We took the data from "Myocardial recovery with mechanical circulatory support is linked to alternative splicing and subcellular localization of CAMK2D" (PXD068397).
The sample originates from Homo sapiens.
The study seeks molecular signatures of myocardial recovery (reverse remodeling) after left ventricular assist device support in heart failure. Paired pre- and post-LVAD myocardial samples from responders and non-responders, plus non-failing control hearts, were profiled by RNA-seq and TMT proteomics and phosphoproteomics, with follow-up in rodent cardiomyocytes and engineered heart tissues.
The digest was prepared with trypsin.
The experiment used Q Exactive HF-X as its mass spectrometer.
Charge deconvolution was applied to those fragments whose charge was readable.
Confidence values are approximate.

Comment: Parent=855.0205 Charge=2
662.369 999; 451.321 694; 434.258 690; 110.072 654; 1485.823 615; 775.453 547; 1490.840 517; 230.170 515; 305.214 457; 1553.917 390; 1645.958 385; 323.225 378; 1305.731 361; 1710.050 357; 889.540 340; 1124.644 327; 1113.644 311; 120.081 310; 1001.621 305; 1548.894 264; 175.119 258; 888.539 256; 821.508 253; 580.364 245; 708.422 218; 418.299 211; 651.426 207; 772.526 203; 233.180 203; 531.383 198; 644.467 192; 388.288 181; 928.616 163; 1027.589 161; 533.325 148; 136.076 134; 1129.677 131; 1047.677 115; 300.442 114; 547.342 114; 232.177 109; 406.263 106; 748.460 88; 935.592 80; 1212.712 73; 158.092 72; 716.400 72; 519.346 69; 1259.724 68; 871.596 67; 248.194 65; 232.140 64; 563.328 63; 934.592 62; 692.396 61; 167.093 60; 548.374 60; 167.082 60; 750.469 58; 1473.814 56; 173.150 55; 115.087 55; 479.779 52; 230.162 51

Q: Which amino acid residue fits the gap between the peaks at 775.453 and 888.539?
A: Here the gap is 113.086, a match for leucine or isoleucine (L/I) with its residue mass of 113.084.

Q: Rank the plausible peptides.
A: [+304.2071]-ELDILLQEK[+304.2071]
Chance of being right: 99%

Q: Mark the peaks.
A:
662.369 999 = b3; 451.321 694 = y1; 434.258 690 = b1; 110.072 654 = n/a; 1485.823 615 = n/a; 775.453 547 = b4; 1490.840 517 = n/a; 230.170 515 = n/a; 305.214 457 = cleaved tag; 1553.917 390 = n/a; 1645.958 385 = n/a; 323.225 378 = n/a; 1305.731 361 = n/a; 1710.050 357 = n/a; 889.540 340 = n/a; 1124.644 327 = n/a; 1113.644 311 = n/a; 120.081 310 = n/a; 1001.621 305 = b6; 1548.894 264 = n/a; 175.119 258 = n/a; 888.539 256 = b5; 821.508 253 = y4; 580.364 245 = y2; 708.422 218 = y3; 418.299 211 = n/a; 651.426 207 = n/a; 772.526 203 = n/a; 233.180 203 = n/a; 531.383 198 = n/a; 644.467 192 = n/a; 388.288 181 = n/a; 928.616 163 = n/a; 1027.589 161 = n/a; 533.325 148 = n/a; 136.076 134 = n/a; 1129.677 131 = b7; 1047.677 115 = y6; 300.442 114 = n/a; 547.342 114 = b2; 232.177 109 = n/a; 406.263 106 = a1; 748.460 88 = n/a; 935.592 80 = n/a; 1212.712 73 = n/a; 158.092 72 = n/a; 716.400 72 = n/a; 519.346 69 = a2; 1259.724 68 = n/a; 871.596 67 = n/a; 248.194 65 = n/a; 232.140 64 = n/a; 563.328 63 = n/a; 934.592 62 = y5; 692.396 61 = n/a; 167.093 60 = n/a; 548.374 60 = n/a; 167.082 60 = n/a; 750.469 58 = n/a; 1473.814 56 = n/a; 173.150 55 = n/a; 115.087 55 = n/a; 479.779 52 = n/a; 230.162 51 = n/a

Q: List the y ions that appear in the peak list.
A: y1, y2, y3, y4, y5 and y6.